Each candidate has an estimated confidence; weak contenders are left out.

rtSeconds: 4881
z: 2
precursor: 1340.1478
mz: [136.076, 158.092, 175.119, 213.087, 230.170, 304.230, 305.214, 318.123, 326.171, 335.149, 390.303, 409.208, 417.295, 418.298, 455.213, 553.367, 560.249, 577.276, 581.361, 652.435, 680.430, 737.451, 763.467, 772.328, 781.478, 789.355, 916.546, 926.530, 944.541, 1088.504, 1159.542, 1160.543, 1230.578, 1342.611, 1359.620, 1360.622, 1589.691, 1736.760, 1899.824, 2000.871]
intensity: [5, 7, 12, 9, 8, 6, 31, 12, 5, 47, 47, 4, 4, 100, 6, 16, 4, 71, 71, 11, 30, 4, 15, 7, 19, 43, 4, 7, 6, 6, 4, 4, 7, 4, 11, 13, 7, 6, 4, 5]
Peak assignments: y1 +R (175.119) | y2 +C[Carbamidomethyl] (335.149) | y4 +LE (577.276) | y6 +PD (789.355) | y9 +GLE (1088.504) | y10 +A (1159.542) | y11 +A (1230.578) | y12 +E (1359.620) | b1 +[TMTpro]-L (418.298) | b2 +Y (581.361) | b3 +V (680.430) | b4 +T (781.478) | b5 +Y (944.541) | y1-NH3 (158.092) | y2-NH3 (318.123) | y4-NH3 (560.249) | y6-NH3 (772.328) | b4-H2O (763.467) | b5-H2O (926.530) | a1 (390.303) | a2 (553.367) | a3 (652.435) | a5 (916.546) | int(PD) (213.087) | int(PDL) (326.171) | int(LEPD) (455.213) | Y immonium (136.076) | whole tag (305.214) | y10 isotope (1160.543) | y12 isotope (1360.622)
What it could be: {"[TMTpro]-LYVTYFGGDEAAGLEPDLEC[Carbamidomethyl]R": "99%"}
PTMs: a TMTpro tag on the N-terminus and carbamidomethylation on C20 | Monoisotopic mass: 2678.2859 Da | Error: -1.8 ppm | Matched intensity: 92% | Source protein: Alanine--tRNA ligase, cytoplasmic (Aars1, P50475) | Protein positions: 133-153 | Taxon: Rattus norvegicus | Measured neutral mass: 2678.281 Da

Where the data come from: Species sampled: Rattus norvegicus. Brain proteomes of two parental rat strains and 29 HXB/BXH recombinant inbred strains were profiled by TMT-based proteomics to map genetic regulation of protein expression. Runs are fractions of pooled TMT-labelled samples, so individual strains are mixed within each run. Experimental condition: material: whole brain. Protease: trypsin. Spectra from Orbitrap Fusion, fragmentation method HCD.